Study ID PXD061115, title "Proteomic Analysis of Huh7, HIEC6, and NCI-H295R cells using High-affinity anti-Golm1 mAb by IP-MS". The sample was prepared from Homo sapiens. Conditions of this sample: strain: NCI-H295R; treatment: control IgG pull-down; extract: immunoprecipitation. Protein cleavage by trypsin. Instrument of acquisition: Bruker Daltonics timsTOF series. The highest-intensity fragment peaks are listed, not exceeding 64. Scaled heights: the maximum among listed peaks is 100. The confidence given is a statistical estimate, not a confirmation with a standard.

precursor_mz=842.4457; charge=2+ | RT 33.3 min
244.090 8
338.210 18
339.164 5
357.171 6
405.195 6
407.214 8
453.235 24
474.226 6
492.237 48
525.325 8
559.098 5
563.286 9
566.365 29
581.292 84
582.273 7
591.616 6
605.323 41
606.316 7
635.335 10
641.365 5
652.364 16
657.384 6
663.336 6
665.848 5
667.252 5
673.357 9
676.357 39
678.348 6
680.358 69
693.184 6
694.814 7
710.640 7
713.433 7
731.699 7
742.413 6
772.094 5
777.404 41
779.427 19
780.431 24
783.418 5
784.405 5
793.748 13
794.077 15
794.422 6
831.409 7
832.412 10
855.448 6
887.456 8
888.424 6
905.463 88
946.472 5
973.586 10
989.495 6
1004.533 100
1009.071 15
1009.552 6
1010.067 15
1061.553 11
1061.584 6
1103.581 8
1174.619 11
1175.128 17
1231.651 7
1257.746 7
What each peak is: y4 = 492.237, y5 +L = 605.323, y6 +A = 676.357, y7 +T = 777.404, y8 +Q = 905.463, y9 +V = 1004.533, y11 +QV = 1231.651, b3 +(pyro)-QLI = 338.210, b4 +D = 453.235, b5 +Q = 581.292, b6 +V = 680.358, b7 +V = 779.427, y4-H2O = 474.226, y8-H2O = 887.456, b5-H2O = 563.286, b6-NH3 = 663.336, b10-H2O = 1061.553, a6 = 652.364, int DQ = 244.090
First choice: (pyro)-QLIDQVVQTALSETR
Probability correct: 99%
Could also be: nothing close
Calculated monoisotopic mass: 1682.8839 Da
Bonds covered: 9 of 14
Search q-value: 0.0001
From protein: Clathrin heavy chain 2 (CLTCL1, P53675)
Organism: Homo sapiens